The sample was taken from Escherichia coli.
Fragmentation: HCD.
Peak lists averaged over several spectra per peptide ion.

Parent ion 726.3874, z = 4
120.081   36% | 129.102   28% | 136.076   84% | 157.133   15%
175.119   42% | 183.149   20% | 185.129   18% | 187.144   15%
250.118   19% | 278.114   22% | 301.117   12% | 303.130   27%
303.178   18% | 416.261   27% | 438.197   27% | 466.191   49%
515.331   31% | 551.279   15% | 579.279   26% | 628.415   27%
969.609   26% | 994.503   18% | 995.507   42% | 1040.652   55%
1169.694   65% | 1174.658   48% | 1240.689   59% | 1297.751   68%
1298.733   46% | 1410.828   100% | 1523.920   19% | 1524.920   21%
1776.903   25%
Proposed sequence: M(ox)LGM(ox)HGVRSTNYILQEADLLIVLGAR [probable]
Calculated monoisotopic mass: 2901.5205 Da | Matched intensity: 61% | Cleavages seen: 11 of 25 | Taxon: Escherichia coli | Order not shown by the fragments: M1-Y12, D18-L20, G24-A25
Fragment assignments: 136.076 [Y immonium] | 175.119 [y1] | 250.118 [int NY-CO] | 278.114 [int NY] | 303.130 [int STN] | 303.178 [y3] | 416.261 [y4] | 466.191 [int STNY] | 515.331 [y5] | 628.415 [y6] | 969.609 [y9] | 1040.652 [y10] | 1169.694 [y11] | 1297.751 [y12] | 1410.828 [y13] | 1523.920 [y14] | 1524.920 [y14 M+1]